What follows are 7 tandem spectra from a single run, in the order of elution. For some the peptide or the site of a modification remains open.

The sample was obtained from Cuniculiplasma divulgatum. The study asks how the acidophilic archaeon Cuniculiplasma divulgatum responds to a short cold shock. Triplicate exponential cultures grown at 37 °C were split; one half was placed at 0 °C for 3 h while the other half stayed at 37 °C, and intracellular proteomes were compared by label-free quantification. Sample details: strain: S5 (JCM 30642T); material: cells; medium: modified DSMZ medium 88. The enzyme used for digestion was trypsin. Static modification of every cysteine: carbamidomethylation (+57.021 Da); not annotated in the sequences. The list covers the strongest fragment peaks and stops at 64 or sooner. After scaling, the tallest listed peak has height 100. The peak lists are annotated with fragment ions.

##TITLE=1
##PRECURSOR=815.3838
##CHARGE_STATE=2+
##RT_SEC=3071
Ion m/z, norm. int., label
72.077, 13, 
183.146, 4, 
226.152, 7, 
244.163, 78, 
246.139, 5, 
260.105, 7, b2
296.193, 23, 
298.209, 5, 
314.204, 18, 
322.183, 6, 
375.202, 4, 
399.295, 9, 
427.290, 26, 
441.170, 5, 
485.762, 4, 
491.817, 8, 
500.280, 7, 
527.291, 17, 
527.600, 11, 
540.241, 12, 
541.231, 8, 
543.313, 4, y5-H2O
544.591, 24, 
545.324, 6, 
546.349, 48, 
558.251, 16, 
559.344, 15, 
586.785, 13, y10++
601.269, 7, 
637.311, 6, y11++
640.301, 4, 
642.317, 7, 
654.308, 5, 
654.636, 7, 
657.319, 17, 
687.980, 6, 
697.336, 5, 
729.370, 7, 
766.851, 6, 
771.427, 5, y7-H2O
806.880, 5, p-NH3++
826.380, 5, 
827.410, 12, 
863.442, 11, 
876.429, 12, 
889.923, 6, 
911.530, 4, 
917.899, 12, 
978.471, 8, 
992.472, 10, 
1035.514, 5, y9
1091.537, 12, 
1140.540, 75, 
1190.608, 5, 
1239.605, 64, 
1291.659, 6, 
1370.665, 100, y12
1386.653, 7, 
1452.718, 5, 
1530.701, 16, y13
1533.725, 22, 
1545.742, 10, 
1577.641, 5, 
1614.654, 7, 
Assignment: VCPTHMDDLAETLK (0.90)

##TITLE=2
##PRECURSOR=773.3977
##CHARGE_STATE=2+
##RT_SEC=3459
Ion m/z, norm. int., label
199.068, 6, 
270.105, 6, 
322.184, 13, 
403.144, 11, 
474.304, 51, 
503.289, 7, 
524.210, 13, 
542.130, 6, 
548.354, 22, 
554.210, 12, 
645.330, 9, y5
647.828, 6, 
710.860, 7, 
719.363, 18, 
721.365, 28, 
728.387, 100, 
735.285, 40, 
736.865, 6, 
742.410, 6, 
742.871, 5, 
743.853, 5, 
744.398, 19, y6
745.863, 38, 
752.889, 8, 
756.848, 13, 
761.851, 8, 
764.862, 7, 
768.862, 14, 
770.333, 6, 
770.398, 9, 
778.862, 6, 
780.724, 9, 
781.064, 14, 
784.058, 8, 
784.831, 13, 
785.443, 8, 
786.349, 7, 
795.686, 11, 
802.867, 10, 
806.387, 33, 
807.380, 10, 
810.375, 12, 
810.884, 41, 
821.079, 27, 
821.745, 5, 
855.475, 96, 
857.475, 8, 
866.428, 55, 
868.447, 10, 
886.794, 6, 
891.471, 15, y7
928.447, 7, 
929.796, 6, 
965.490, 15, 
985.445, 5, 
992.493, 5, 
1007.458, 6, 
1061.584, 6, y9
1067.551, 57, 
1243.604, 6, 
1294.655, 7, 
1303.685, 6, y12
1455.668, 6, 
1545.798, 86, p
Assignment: EIGGQGLFVNEINR (0.90)

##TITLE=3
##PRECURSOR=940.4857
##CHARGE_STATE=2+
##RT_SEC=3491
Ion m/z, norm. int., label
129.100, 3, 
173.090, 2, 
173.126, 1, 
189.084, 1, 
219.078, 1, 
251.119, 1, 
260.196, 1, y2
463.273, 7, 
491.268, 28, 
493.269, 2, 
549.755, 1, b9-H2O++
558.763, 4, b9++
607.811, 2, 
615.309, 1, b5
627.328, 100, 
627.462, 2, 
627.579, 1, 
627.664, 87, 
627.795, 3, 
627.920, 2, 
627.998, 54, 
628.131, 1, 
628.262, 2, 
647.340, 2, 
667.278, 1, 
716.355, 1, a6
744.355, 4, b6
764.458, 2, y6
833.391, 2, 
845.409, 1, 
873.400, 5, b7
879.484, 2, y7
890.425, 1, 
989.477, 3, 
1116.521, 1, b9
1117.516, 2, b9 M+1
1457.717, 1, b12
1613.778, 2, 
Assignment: SELREEEKDVLEYIK (0.90)

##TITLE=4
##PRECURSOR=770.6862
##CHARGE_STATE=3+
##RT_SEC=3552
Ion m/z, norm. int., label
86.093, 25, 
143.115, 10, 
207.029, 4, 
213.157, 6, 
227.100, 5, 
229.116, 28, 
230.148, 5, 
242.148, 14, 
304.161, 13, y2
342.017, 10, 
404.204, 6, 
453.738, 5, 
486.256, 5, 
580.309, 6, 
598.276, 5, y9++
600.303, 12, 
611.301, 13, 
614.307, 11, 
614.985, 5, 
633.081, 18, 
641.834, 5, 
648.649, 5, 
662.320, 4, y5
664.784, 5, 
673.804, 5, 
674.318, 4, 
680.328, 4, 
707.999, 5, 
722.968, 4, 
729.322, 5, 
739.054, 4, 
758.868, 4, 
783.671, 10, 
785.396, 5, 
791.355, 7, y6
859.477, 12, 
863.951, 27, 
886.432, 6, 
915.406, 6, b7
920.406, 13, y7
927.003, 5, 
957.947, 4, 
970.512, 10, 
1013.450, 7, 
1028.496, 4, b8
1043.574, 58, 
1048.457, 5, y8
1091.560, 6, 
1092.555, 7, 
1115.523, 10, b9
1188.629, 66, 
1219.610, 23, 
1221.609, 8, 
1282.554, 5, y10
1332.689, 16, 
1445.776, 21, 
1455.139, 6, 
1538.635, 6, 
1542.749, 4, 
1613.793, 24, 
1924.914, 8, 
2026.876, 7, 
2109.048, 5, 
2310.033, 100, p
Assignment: QFHEFPELSFQEEQTEER (0.90)

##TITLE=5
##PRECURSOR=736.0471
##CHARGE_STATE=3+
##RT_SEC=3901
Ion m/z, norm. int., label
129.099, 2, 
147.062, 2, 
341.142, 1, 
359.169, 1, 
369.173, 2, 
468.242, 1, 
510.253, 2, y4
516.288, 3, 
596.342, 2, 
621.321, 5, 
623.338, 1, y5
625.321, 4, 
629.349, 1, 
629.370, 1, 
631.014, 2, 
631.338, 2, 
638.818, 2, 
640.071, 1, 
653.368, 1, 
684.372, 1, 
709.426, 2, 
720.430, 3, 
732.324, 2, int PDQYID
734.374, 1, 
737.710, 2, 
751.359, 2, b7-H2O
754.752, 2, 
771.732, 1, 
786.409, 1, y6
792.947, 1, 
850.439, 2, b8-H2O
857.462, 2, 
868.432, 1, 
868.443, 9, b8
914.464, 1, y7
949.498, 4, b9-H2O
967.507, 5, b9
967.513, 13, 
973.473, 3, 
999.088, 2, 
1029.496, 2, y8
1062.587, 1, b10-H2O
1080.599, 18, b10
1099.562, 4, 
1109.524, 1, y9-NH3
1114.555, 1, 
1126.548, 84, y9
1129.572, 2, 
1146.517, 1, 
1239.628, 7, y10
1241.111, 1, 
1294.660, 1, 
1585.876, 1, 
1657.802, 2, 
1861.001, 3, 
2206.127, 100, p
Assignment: EELKPGDVVIPDQYIDFTK (0.90)

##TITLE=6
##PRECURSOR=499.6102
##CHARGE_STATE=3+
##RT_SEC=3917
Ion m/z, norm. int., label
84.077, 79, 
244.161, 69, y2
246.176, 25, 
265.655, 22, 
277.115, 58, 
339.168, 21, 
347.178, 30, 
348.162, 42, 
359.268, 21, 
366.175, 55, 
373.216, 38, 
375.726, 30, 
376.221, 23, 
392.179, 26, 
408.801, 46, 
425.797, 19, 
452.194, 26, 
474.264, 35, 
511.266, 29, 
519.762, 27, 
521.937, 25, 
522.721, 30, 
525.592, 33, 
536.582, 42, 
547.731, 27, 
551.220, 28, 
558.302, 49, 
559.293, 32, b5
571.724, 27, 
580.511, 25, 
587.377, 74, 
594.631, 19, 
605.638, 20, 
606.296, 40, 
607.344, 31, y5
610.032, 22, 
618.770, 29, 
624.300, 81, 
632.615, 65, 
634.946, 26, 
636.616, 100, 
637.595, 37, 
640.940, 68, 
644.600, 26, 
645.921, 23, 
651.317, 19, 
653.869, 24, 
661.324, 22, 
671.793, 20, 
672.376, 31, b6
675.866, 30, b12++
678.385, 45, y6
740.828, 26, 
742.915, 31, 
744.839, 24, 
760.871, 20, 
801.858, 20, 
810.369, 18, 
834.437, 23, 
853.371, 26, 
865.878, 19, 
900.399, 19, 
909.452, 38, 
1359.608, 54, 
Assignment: MKELGLFASYIPK (0.90)

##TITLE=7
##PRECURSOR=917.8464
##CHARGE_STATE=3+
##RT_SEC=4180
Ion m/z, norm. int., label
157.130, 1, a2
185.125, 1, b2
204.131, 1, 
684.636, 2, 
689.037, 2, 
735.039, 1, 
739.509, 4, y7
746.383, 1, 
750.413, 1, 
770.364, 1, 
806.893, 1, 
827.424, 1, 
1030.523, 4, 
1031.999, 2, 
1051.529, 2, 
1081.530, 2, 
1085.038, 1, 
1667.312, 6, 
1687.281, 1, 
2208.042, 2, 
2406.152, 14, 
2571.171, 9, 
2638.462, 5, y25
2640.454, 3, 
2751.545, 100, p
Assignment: IASEDGIHSANFTDSIILKPVIIAVK (0.60)